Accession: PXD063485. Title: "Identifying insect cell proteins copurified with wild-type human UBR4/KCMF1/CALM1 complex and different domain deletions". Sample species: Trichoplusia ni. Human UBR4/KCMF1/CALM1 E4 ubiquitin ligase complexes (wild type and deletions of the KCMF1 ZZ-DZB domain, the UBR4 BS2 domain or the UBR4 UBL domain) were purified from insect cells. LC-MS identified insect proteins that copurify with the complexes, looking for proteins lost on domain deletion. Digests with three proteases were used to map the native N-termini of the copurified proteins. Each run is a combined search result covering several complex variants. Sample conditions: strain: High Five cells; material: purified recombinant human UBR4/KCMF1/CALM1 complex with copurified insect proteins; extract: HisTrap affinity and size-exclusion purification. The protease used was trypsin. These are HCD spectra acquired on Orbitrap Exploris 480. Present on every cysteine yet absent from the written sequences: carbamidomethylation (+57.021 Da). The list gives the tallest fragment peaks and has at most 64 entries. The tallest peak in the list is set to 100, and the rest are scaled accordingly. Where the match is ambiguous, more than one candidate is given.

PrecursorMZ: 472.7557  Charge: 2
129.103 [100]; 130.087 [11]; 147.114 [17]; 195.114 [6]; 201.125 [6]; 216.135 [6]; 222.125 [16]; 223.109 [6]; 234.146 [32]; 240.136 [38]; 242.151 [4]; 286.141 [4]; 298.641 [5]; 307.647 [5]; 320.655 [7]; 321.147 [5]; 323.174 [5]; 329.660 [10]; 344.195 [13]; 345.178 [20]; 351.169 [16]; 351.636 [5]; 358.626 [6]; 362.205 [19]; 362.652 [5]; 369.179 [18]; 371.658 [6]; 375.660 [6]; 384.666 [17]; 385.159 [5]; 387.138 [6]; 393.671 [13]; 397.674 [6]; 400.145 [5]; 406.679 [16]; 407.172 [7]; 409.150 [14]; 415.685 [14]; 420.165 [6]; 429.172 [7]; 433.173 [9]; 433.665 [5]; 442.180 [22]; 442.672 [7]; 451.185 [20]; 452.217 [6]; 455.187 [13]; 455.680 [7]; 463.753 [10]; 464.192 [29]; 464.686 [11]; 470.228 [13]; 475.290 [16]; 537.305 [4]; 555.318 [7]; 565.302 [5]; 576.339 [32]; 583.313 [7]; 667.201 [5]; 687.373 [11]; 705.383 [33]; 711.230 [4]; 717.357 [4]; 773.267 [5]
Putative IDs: {"(-17.03)-QKETIQSK": 0.99}
PTMs: cyclisation to pyroglutamate on the N-terminus | Chemical formula: C40H69N11O15 | Monoisotopic mass: 943.4975 Da | Share of listed intensity explained: 57% | Backbone bonds with an ion: 6 of 7 | Observed mass: 943.497 Da | Residues the ladder does not order: Q1-K2
Peak labels:
129.103,y(1)-H2O
130.087,y(1)-NH3
147.114,y(1)
216.135,y(2)-H2O
222.125,b(2)-H2O
223.109,b(2)-NH3
234.146,y(2)
240.136,b(2)
242.151,int(IQ)
344.195,y(3)-H2O
345.178,y(3)-NH3
351.169,b(3)-H2O
362.205,y(3)
369.179,b(3)
452.217,b(4)-H2O
463.753,prec-H2O^2+
470.228,b(4)
475.290,y(4)
555.318,a(5)
565.302,b(5)-H2O
576.339,y(5)
583.313,b(5)
687.373,y(6)-H2O
705.383,y(6)